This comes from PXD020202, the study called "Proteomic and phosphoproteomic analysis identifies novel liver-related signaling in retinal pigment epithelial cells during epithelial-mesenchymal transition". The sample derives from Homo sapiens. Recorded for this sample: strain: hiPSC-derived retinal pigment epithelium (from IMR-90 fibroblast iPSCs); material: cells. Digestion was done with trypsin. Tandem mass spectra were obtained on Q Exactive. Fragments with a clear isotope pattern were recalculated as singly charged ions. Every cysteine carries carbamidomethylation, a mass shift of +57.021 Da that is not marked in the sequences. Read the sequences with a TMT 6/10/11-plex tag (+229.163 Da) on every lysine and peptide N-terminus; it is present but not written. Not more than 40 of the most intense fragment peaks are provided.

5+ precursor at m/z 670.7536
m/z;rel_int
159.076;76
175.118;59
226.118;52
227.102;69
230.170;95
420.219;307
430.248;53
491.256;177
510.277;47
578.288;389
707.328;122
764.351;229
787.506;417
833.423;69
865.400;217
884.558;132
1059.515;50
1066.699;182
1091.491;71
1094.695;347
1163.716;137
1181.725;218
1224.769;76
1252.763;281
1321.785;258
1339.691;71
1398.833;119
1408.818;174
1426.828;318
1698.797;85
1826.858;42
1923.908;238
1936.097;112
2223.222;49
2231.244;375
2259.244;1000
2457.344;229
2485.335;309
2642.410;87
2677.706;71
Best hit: AEKPPLSASSPQQRPPEPETGESAGTSR
Estimated confidence: high
Mods: only the fixed ones; Formula: C136[13C]8H235N39[15N]2O50; Calculated monoisotopic mass: 3348.7316 Da; Matched intensity: 95%; Backbone bonds with an ion: 18 of 27; Organism: Homo sapiens; Neutral mass: 3348.732 Da; Stretches of unproven order: A1-E2, P5-L6, Q13-R14, P15-E17, P18-E19, G25-S27
Annotation:
159.076 internal SA
175.118 y1
226.118 internal PQ
227.102 internal PE
230.170 tag ion
420.219 y4
430.248 b2
491.256 y5
510.277 internal PQQR
578.288 y6
707.328 y7
764.351 y8
787.506 b3
865.400 y9
884.558 b4
1066.699 a6
1091.491 y11
1094.695 b6
1163.716 b7-18
1181.725 b7
1224.769 a8
1252.763 b8
1321.785 b9-18
1398.833 a10
1408.818 b10-18
1426.828 b10
1698.797 y16
1826.858 y17
1923.908 y18
1936.097 b14
2231.244 a17
2259.244 b17
2457.344 a19
2485.335 b19